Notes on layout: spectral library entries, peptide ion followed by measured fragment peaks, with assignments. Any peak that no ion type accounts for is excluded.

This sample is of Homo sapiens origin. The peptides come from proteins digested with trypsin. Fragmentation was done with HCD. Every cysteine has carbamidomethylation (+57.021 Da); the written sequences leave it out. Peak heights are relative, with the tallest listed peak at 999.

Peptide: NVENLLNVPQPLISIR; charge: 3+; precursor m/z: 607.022
101.071|99 = immonium Q,
102.055|65 = immonium E,
169.133|36 = internal VP-CO,
173.128|90 = internal IS-CO,
183.148|76 = internal PL-CO,
186.124|328 = a2,
197.127|78 = internal VP,
198.123|116 = internal PQ-CO,
200.139|38 = internal NL-CO,
201.122|110 = internal IS,
211.143|115 = internal PL,
214.118|189 = b2,
226.118|475 = internal PQ,
228.135|169 = internal NL,
229.117|35 = internal VE,
244.091|34 = internal EN,
341.216|40 = y6-NH3 2+,
343.159|62 = b3,
349.733|133 = y6 2+,
375.232|65 = y3,
457.203|62 = b4,
462.287|171 = y8 2+,
488.315|116 = y4,
570.289|209 = b5,
601.397|39 = y5,
666.343|113 = b6-NH3,
683.364|105 = b6,
698.456|999 = y6,
780.387|81 = b7-NH3,
797.406|90 = b7,
826.508|98 = y7,
896.472|104 = b8,
923.567|754 = y8
P(correct): 99%

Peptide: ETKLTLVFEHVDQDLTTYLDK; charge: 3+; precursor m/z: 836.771
110.072|179 = immonium H,
120.082|80 = immonium F,
129.103|441 = y1-H2O,
130.087|58 = y1-NH3,
136.077|114 = immonium Y,
147.114|107 = y1,
215.140|57 = internal LT,
230.151|63 = internal TK,
262.142|153 = y2,
341.183|75 = b3-H2O,
359.193|53 = b3,
375.227|119 = y3,
454.269|193 = b4-H2O,
472.279|85 = b4,
538.293|91 = y4,
555.316|48 = b5-H2O,
590.824|123 = b10-H2O 2+,
599.830|73 = b10 2+,
639.336|77 = y5,
640.351|57 = b11-H2O 2+,
697.878|52 = b12-H2O 2+,
724.361|134 = y12 2+,
740.380|74 = y6,
760.079|113 = y19 3+,
793.757|61 = y20 3+,
819.417|58 = b14-H2O 2+,
828.428|40 = b14 2+,
830.768|555 = precursor-H2O 3+,
831.102|999 = precursor-NH3 3+,
853.475|99 = y7,
862.422|106 = y14 2+,
911.952|120 = y15 2+,
968.498|218 = y8,
1019.019|301 = y17 2+,
1019.520|425 = y17 2+ M+1,
1043.576|52 = b9-H2O,
1075.564|176 = y18 2+,
1076.059|328 = y18 2+ M+1,
1096.557|90 = y9,
1139.607|48 = y19 2+,
1211.584|291 = y10,
1310.662|153 = y11,
1447.719|57 = y12
P(correct): 99%

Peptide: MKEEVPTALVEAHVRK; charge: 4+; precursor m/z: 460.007
129.102|540 = y1-H2O,
147.113|164 = y1,
171.113|180 = internal PT-CO,
173.092|123 = internal TA,
185.165|433 = internal LV-CO,
199.108|131 = internal PT,
213.160|182 = internal LV,
252.134|124 = internal PTA-H2O,
259.092|223 = internal EE,
260.143|125 = b2,
270.144|128 = internal PTA,
270.174|132 = y4 2+,
286.176|126 = internal TAL,
305.693|217 = y5 2+,
358.160|125 = internal EEV,
383.230|124 = internal PTAL,
402.282|256 = y3,
407.576|403 = y11 3+,
419.749|451 = y7 2+,
455.503|126 = precursor-H2O 4+,
476.291|433 = y8 2+,
486.256|192 = internal KEEV,
511.809|464 = y9 2+,
518.227|286 = b4,
539.342|328 = y4,
562.333|450 = y10 2+,
589.299|121 = a5,
599.284|144 = b5-H2O,
601.856|317 = y11-H2O 2+,
610.380|560 = y5,
610.860|407 = y11 2+,
617.297|384 = b5,
739.422|999 = y6,
838.490|607 = y7,
951.573|232 = y8,
1022.609|172 = y9
P(correct): 99%